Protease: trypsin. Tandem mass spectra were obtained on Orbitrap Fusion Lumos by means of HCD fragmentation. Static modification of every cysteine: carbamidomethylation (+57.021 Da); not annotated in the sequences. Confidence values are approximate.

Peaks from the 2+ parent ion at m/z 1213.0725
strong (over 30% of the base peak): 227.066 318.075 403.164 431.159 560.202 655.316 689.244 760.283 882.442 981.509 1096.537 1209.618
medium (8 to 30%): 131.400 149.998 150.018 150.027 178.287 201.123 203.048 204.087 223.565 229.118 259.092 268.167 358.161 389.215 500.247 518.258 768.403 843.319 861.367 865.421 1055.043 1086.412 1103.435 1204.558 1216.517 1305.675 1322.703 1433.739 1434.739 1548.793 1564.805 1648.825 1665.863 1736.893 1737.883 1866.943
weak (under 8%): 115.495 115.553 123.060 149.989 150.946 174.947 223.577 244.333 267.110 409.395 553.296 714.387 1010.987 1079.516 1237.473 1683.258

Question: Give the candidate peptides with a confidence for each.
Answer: (+42.01)-CDIEEATNQLLDVNLHENQK
Posterior probability: 0.99

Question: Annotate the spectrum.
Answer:
201.123,internal DI-CO
203.048,b1
229.118,internal DI
259.092,internal EE
267.110,internal HE
318.075,b2
358.161,internal DIE
389.215,y3
403.164,a3
431.159,b3
500.247,y4-H2O
518.258,y4
560.202,b4
655.316,y5
689.244,b5
760.283,b6
768.403,y6
843.319,b7-H2O
865.421,y7-NH3
882.442,y7
981.509,y8
1079.516,y9-NH3
1086.412,b9-NH3
1096.537,y9
1103.435,b9
1204.558,p-NH3²⁺
1209.618,y10
1216.517,b10
1305.675,y11-NH3
1322.703,y11
1433.739,y12-NH3
1434.739,y12-NH3 isotope
1564.805,y13
1648.825,y14-NH3
1665.863,y14
1736.893,y15
1737.883,y15 isotope

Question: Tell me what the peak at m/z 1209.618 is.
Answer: The signal at m/z 1209.618 corresponds to y10, namely the last 10 residues (LDVNLHENQK), charge 1+.

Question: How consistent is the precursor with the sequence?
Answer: With a calculated m/z of 1213.0686, the error comes to +3.2 ppm.

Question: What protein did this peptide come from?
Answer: tRNA (guanine(6)-N(2))-methyltransferase THUMP3 (THUMPD3, Q9BV44), residues 2 to 21.

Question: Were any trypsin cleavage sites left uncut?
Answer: There are none.